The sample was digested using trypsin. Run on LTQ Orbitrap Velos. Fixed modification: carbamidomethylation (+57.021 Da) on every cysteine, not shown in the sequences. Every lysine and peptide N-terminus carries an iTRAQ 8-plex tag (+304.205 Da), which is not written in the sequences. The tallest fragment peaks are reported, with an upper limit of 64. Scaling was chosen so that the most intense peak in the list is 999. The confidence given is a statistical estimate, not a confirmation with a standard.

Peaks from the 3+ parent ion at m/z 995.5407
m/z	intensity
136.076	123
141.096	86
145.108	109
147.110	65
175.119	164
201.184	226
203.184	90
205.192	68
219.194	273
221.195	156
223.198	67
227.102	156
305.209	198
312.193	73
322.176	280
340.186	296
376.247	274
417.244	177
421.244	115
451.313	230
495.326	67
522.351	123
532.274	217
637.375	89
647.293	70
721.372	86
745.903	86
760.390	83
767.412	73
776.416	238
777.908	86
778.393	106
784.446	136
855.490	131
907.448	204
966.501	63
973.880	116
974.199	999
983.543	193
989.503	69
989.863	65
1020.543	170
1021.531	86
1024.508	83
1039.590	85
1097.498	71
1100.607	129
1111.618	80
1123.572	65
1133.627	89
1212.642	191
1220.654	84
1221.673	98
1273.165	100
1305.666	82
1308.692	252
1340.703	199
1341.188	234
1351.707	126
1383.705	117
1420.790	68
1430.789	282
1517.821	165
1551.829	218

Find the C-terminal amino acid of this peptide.
Residue: arginine (R).

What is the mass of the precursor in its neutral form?
2983.600 Da, which is the difference m/z − 1.00728 multiplied by 3.

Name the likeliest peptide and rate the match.
1. AFM(+15.99)DSYKSPLSLIFIDDLER (0.99)

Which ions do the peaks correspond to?
* 175.119 = y_1
* 417.244 = y_3
* 532.274 = y_4
* 647.293 = y_5
* 760.390 = y_6
* 907.448 = y_7
* 1020.543 = y_8
* 1133.627 = y_9
* 1220.654 = y_10
* 1430.789 = y_12
* 1517.821 = y_13
* 1100.607 = y_16²⁺
* 376.247 = b_1
* 777.908 = b_8²⁺
* 1039.590 = b_13²⁺
* 495.326 = a_2
* 974.199 = parent-CH4SO³⁺
* 989.863 = parent-NH3³⁺
* 136.076 = immonium Y